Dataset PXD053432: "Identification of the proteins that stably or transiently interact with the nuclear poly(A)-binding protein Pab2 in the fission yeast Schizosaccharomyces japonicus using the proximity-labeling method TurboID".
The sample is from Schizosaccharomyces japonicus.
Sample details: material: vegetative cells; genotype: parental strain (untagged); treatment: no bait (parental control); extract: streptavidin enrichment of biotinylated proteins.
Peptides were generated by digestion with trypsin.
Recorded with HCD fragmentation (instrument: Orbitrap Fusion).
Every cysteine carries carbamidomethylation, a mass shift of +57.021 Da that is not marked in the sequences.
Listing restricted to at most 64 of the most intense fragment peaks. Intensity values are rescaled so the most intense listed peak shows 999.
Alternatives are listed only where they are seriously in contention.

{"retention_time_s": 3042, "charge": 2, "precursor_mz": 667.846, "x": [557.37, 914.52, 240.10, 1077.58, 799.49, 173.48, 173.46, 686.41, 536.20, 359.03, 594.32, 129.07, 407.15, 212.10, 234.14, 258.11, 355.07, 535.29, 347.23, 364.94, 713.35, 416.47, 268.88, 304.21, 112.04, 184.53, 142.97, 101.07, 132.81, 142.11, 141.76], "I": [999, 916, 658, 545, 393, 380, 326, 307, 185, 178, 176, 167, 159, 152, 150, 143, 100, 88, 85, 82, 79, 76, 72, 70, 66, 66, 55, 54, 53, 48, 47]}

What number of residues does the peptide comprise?
11 amino acid residues.

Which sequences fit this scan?
(ac)-SQYDIEPLLSK
Probability correct: 99%

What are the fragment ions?
imm. Q 101.07
y2 234.14
b2-H2O 240.10
b2 258.11
y3 347.23
internal QYD 407.15
b4 536.20
y5 557.37
y10-H2O 2+ 594.32
y6 686.41
y7 799.49
y8 914.52
y9 1077.58

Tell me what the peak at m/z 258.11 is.
At m/z 258.11 the ion is b2, which denotes the first 2 residues (SQ), charge 1+.

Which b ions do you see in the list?
b2 and b4.

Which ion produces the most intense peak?
It is y5 at m/z 557.37: the last 5 residues (PLLSK), charge 1+.

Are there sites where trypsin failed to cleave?
No missed cleavages.